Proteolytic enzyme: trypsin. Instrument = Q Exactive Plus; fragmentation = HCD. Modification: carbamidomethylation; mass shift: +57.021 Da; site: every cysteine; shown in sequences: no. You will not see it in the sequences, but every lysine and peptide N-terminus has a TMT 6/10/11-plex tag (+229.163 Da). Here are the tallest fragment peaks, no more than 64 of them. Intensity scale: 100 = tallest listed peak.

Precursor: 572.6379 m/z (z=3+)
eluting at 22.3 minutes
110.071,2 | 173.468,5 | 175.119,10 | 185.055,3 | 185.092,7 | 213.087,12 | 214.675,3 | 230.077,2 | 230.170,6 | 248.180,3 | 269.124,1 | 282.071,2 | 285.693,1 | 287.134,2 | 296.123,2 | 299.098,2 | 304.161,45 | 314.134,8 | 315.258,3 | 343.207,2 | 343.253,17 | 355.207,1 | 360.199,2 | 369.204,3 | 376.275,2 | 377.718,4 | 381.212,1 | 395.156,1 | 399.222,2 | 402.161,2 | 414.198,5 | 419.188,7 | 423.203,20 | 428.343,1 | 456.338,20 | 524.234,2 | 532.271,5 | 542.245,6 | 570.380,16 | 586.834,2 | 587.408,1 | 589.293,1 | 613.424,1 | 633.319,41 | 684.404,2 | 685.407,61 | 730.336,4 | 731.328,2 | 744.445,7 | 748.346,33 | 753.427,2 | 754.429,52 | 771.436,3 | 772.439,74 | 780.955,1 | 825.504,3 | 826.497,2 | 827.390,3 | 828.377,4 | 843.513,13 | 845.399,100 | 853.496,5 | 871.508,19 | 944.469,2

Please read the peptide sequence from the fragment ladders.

The 3+ precursor at m/z 572.6379 corresponds to a neutral mass of 1714.892 Da.

In the y series, reading runs from the C-terminus and begins at water plus a proton (19.018):
y1 175.119: +156.101 = R
y2 304.161: +129.042 = E
y3 419.188: +115.027 = D
y4 532.271: +113.083 = L/I
y5 633.319: +101.048 = T
y6 748.346: +115.027 = D
y7 845.399: +97.053 = P
y8 944.469: +99.070 = V
Difference between MH+ and the last y ion: 771.43 = an unread stretch

b series, read from the N-terminus, beginning at a proton (1.007):
b1 343.253: +342.246 = L/I with the terminal +229.16
b2 456.338: +113.085 = L/I
b3 570.380: +114.042 = N
b4 685.407: +115.027 = D
b5 772.439: +87.032 = S
b6 871.508: +99.069 = V

Match: LINDSVPDTIDER, calculated mass 1714.894 Da. Telling L from I takes more than these masses.

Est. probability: 0.99
Peak identities: {"175.119": "y1", "185.092": "internal PD-CO", "213.087": "internal PD", "230.077": "internal ND", "230.170": "tag ion", "287.134": "y2-NH3", "296.123": "internal PDT-H2O", "304.161": "y2", "314.134": "internal PDT", "315.258": "a1", "343.253": "b1", "402.161": "y3-NH3", "414.198": "y7-H2O 2+", "419.188": "y3", "423.203": "y7 2+", "428.343": "a2", "456.338": "b2", "532.271": "y4", "542.245": "internal PDTID", "570.380": "b3", "633.319": "y5", "685.407": "b4", "730.336": "y6-H2O", "744.445": "a5", "748.346": "y6", "754.429": "b5-H2O", "772.439": "b5", "827.390": "y7-H2O", "828.377": "y7-NH3", "843.513": "a6", "845.399": "y7", "853.496": "b6-H2O", "871.508": "b6", "944.469": "y8"}